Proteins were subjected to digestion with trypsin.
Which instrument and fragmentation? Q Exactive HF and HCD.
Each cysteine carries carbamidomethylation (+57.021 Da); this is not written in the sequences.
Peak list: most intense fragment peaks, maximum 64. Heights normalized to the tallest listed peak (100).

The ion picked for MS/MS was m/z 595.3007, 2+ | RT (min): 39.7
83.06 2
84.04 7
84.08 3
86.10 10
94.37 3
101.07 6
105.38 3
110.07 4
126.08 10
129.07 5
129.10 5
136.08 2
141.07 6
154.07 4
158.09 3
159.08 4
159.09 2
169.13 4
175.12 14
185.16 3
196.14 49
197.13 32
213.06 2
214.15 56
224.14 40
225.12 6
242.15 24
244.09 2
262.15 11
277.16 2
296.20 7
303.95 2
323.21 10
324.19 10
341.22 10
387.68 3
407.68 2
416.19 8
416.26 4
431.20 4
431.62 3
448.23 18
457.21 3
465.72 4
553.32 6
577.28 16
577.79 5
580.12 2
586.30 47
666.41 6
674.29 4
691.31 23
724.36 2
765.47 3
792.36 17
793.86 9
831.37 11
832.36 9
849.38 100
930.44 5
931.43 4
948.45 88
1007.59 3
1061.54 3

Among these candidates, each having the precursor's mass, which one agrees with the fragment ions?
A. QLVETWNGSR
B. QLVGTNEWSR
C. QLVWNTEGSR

B fits best.

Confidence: 0.99
Assigned peaks: 849.38 y(7), 948.45 y(8), 214.15 a(2), 586.30 prec-H2O^2+, 224.14 b(2)-H2O, 242.15 b(2), 691.31 y(5), 448.23 y(3), 792.36 y(6), 577.28 y(4), 175.12 y(1), 262.15 y(2), 831.37 y(7)-H2O, 86.10 imm. L/I, 341.22 b(3), 323.21 b(3)-H2O, 324.19 b(3)-NH3, 832.36 y(7)-NH3, 416.19 y(7)-H2O^2+, 84.04 imm. E-H2O, 225.12 b(2)-NH3, 101.07 a(1), 141.07 GT-H2O internal, 930.44 y(8)-H2O, 465.72 y(8)-H2O^2+, 931.43 y(8)-NH3, 431.20 y(3)-NH3, 159.08 GT internal, 674.29 y(5)-NH3, 1061.54 y(9), 387.68 y(6)-H2O^2+, 158.09 y(1)-NH3, 244.09 NE internal, 724.36 b(7)-H2O, 159.09 imm. W